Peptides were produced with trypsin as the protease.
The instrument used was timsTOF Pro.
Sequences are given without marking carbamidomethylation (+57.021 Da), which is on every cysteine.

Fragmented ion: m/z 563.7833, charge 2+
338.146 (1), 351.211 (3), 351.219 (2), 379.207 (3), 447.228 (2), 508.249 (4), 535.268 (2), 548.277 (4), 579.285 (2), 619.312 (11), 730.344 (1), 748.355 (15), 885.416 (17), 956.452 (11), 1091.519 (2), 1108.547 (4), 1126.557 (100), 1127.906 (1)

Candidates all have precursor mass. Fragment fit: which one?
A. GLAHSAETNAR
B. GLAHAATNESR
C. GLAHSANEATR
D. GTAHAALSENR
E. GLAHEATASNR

Which one? E, GLAHEATASNR. The b and y ion matches total 5 for A, 5 for B, 5 for C, 1 for D and 10 for E.

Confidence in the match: almost certain, 99%
Fragment annotation: {"int(AHE)": 338.146, "a4": 351.211, "b4": 379.207, "y4": 447.228, "b5": 508.249, "y10^2": 535.268, "y5": 548.277, "b6": 579.285, "y6": 619.312, "y7-H2O": 730.344, "y7": 748.355, "y8": 885.416, "y9": 956.452, "parent": 1126.557}